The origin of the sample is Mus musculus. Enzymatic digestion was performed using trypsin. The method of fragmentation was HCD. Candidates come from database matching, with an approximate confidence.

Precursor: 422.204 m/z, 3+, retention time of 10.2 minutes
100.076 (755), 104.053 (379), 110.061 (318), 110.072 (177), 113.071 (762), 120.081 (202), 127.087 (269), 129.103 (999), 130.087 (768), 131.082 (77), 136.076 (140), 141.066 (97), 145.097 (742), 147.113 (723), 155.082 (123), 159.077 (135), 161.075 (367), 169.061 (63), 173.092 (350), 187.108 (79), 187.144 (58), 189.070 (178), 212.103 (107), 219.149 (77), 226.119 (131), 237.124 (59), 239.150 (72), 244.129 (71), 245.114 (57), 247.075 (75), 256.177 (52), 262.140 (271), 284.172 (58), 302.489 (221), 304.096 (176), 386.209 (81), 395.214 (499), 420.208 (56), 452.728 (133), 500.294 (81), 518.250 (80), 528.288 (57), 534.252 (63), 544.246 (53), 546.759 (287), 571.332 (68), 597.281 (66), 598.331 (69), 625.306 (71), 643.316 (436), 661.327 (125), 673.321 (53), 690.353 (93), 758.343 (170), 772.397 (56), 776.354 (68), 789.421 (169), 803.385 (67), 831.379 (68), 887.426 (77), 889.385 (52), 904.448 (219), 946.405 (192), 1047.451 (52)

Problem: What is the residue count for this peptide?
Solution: It contains 12 residues.

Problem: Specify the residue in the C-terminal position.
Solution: Lysine, symbol K.

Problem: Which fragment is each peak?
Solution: y1 +K 147.11, y2 +D 262.14, y4 +GT 420.21, y5 +N 534.25, y6 +R 690.35, y7 +V 789.42, y7++ 395.21, y8 +D 904.45, y8++ 452.73, y9++ +M 518.25, y10++ +G 546.76, y11++ +T 597.28, b2 +AT 173.09, y1-H2O 129.10, y1-NH3 130.09, y2-H2O 244.13, y2-NH3 245.11, y6-NH3 673.32, y7-NH3 772.40, y7-H2O++ 386.21, y8-NH3 887.43, b2-H2O 155.08, b3-H2O 212.10, a2 145.10, int. TG-CO 131.08, int. TG-H2O 141.07, int. TG 159.08, int. GM-CO 161.08, int. GM 189.07, int. MD 247.08, int. VR 256.18, int. GMD 304.10, imm M 104.05

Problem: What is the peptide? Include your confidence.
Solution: ATGMDVRNGTDK
Probability: 99%
Not ruled out: nothing close

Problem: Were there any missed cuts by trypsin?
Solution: Missed sites: 1, after R7.